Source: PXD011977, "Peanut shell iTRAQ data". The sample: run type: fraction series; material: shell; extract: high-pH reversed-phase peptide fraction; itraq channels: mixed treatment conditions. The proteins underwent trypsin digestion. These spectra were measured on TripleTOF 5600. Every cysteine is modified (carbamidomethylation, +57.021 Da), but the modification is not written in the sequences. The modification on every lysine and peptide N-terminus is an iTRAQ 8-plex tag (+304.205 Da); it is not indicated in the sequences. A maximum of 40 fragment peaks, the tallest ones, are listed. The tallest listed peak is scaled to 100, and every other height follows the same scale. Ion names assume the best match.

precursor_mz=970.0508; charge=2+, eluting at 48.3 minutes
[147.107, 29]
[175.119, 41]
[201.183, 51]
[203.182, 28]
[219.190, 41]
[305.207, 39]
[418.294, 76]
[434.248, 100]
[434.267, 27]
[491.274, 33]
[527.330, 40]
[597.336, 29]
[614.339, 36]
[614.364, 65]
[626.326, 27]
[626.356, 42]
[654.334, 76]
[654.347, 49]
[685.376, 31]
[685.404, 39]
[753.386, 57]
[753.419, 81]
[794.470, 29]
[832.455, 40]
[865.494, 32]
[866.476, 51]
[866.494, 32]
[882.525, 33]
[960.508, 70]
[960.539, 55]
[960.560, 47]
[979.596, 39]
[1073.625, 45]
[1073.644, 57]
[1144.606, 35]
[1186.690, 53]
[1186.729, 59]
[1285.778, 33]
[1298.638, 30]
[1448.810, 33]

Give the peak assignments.
434.248,b1
753.419,b4
654.334,b3
614.364,y6
960.539,y9
1186.690,y11
1073.625,y10
626.356,a3
175.119,y1
832.455,y8
979.596,b6
685.404,y7
491.274,b2
1448.810,y13
1285.778,y12
866.494,b5
597.336,y6-NH3

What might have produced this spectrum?
1) EGYVLLQFAPAIASR (prob. 99%)

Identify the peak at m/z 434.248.
The peak at m/z 434.248 is the ion b1, which here means the first residue (E), charge 1+.

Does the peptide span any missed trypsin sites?
The peptide contains none.